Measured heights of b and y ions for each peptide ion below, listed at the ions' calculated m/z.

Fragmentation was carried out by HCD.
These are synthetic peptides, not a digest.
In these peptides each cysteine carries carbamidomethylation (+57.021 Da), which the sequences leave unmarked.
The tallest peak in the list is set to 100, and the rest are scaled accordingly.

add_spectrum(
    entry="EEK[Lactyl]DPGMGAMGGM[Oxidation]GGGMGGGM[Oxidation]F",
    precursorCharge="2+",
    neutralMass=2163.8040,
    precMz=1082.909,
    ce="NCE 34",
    mass_to_charge=[166.0863,313.1216,459.2086,484.1860,786.2909,859.3502,987.4088,1047.3693,1591.5830],
    relInt=[30,56,100,47,28,63,48,29,33],
    assignment=["y1","y2","b3","y5","y9","b7","b9","y12","y18"]
)

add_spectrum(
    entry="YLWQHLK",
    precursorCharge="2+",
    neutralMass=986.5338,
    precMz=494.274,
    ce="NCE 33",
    mass_to_charge=[147.1128,260.1969,277.1547,356.2005,397.2558,412.7425,525.3143,591.2925,711.3937,824.4777],
    relInt=[16,9,12,6,49,9,18,2,100,26],
    assignment=["y1","y2","b2","y5(2+)","y3","y6(2+)","y4","b4","y5","y6"]
)

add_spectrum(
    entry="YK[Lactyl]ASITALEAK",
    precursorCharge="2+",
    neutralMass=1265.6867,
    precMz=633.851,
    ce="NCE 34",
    mass_to_charge=[147.1128,218.1499,347.1925,364.1867,435.2238,460.2766,522.2559,531.3137,552.3190,632.3614,745.4454,832.4775,903.5146,1103.6306],
    relInt=[11,16,13,46,19,13,2,12,3,23,10,42,100,10],
    assignment=["y1","y2","y3","b2","b3","y4","b4","y5","y10(2+)","y6","y7","y8","y9","y10"]
)

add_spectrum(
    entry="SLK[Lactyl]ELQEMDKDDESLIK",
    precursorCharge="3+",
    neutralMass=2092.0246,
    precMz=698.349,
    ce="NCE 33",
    mass_to_charge=[147.1128,201.1234,260.1969,401.2395,589.3555,661.8109,704.3825,725.8401,782.3821,819.4094,846.9034,946.9615,1062.5314,1193.5718,1322.6144],
    relInt=[90,45,41,52,27,16,17,21,72,29,100,99,49,43,31],
    assignment=["y1","b2","y2","b3","y5","y11(2+)","y6","y12(2+)","y13(2+)","y7","y14(2+)","y15(2+)","y9","y10","y11"]
)

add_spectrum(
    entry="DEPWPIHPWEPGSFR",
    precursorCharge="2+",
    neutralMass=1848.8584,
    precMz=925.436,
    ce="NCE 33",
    mass_to_charge=[175.1190,245.0768,322.1874,342.1296,488.2378,528.2089,556.7672,563.2936,625.2617,661.8356,692.3362,738.3457,754.8753,803.4017,867.9230,875.4046,878.4155,975.4683,1112.5272,1225.6113,1287.5793,1322.6641,1508.7433,1605.7961],
    relInt=[11,13,2,15,5,2,10,32,3,21,5,1,5,9,2,4,7,100,29,7,3,48,5,2],
    assignment=["y1","b2","y2","b3","y8(2+)","b4","y9(2+)","y5","b5","y11(2+)","y6","b6","y12(2+)","y13(2+)","y14(2+)","b7","y7","y8","y9","y10","b10","y11","y12","y13"]
)

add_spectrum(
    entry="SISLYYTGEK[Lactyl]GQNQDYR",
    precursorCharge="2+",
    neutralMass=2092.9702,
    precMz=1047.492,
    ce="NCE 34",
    mass_to_charge=[175.1190,201.1234,288.1554,338.1823,695.3107,880.3907,1080.5068,1209.5494,1266.5709,1367.6187,1530.6819],
    relInt=[100,48,26,92,16,59,44,19,61,61,47],
    assignment=["y1","b2","b3","y2","y5","y7","y8","y9","y10","y11","y12"]
)

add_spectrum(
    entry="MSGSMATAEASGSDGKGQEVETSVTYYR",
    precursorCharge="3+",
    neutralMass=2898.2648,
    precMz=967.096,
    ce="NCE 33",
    mass_to_charge=[175.1190,338.1823,501.2456,602.2933,701.3617,889.4414,1018.4840,1117.5524,1246.5950,1431.6750],
    relInt=[62,39,34,42,18,56,100,55,30,46],
    assignment=["y1","y2","y3","y4","y5","y7","y8","y9","y10","y12"]
)

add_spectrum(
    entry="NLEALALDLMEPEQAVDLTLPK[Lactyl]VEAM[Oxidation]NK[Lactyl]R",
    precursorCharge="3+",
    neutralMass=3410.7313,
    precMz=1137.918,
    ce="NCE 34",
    mass_to_charge=[175.1190,228.1343,357.1768,428.2140,489.2780,541.2980,612.3351,616.8188,636.3134,707.3505,725.4192,836.3931,840.4462,935.4615,953.5302,1084.5707,1135.5776,1213.6133,1232.6304,1345.7144,1446.7621,1674.8730],
    relInt=[11,19,13,24,5,17,23,24,4,8,6,26,14,13,8,6,5,6,100,12,7,3],
    assignment=["y1","b2","b3","b4","y3","b5","b6","y9(2+)","y4","y5","b7","y6","b8","y7","b9","b10","y8","b11","y9","y10","y11","y13"]
)

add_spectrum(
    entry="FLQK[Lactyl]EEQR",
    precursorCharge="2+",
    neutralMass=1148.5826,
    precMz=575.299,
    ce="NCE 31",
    mass_to_charge=[175.1190,261.1598,303.1775,389.2183,432.2201,445.2223,488.2427,501.7644,561.2627,589.3344,718.3770,761.3788,889.4374,1002.5214],
    relInt=[32,31,30,9,32,21,44,7,46,3,1,72,100,13],
    assignment=["y1","b2","y2","b3","y3","y6(2+)","b7(2+)","y7(2+)","y4","b4","b5","y5","y6","y7"]
)

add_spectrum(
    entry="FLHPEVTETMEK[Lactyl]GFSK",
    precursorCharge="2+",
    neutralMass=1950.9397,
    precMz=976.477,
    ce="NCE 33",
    mass_to_charge=[147.1128,234.1448,381.2133,398.2187,438.2347,638.3508,723.3824,767.3934,846.4009,898.4339,999.4816,1128.5242,1229.5718,1314.6035,1328.6403,1457.6829,1554.7356],
    relInt=[5,12,8,100,14,22,7,12,16,7,12,8,15,11,13,6,79],
    assignment=["y1","y2","y3","b3","y4","y5","b6","y6","y14(2+)","y7","y8","y9","y10","b11","y11","y12","y13"]
)

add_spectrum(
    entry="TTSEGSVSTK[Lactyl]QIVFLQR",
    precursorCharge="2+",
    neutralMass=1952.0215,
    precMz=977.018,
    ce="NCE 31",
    mass_to_charge=[175.1190,203.1026,290.1347,303.1775,416.2616,419.1772,476.1987,563.2308,563.3300,646.3721,662.2991,662.3984,695.9062,739.4223,749.3312,775.4825,850.3788,903.5411,1050.4950,1103.6571,1178.5536,1204.7048,1291.7368,1390.7061,1390.8053,1477.8373,1534.8588],
    relInt=[66,12,2,40,18,7,15,14,85,7,10,27,2,1,24,29,3,42,1,21,2,23,100,1,17,8,20],
    assignment=["y1","b2","b3","y2","y3","b4","b5","b6","y4","y10(2+)","b7","y5","y11(2+)","y12(2+)","b8","y6","b9","y7","b10","y8","b11","y9","y10","b13","y11","y12","y13"]
)

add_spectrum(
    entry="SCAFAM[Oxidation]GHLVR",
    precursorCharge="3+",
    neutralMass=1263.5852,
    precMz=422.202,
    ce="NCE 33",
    mass_to_charge=[175.1190,262.6688,274.1874,291.1795,364.6972,387.2714,400.2158,473.7500,509.2686,524.3303,581.3518,728.3872,799.4243,946.4927],
    relInt=[68,17,28,16,26,43,35,17,4,30,100,24,37,6],
    assignment=["y1","y4(2+)","y2","y5(2+)","y6(2+)","y3","y7(2+)","y8(2+)","y9(2+)","y4","y5","y6","y7","y8"]
)